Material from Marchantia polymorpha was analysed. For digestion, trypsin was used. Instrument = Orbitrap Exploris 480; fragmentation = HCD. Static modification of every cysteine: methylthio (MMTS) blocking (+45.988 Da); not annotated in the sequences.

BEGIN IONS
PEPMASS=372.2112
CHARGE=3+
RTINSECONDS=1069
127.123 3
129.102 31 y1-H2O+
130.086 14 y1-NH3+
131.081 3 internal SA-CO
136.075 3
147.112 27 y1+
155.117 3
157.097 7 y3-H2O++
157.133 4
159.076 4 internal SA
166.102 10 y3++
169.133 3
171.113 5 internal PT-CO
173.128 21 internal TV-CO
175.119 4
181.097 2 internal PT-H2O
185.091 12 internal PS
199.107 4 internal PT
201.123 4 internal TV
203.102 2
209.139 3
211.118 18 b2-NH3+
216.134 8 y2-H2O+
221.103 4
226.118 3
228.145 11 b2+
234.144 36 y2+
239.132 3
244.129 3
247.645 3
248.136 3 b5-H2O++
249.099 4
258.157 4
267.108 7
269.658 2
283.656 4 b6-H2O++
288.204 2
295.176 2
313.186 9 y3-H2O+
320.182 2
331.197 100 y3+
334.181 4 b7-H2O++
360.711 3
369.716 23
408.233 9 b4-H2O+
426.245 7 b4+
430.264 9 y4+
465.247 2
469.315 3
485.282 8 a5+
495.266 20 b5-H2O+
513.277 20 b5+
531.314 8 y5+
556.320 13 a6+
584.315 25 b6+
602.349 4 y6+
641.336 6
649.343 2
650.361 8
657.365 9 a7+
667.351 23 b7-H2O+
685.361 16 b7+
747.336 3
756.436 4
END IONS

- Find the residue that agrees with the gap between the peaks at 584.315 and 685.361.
  The distance between the peaks is 101.046, which fits the residue mass of threonine (T), 101.048.

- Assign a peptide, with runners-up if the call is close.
  ARPTSATVPSK
Estimated probability: 0.99

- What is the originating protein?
  Coatomer subunit delta (AXG93_3810s1120, A0A176VDM9), residues 357 to 367 (shared; other genes: 1).

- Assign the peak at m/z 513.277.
  The ion b5+ gives the peak at m/z 513.277; it corresponds to the first 5 residues (ARPTS), charge 1+.

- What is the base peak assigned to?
  m/z 331.197 is labelled y3+, which refers to the last 3 residues (PSK), charge 1+.

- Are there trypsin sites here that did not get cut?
  It has none.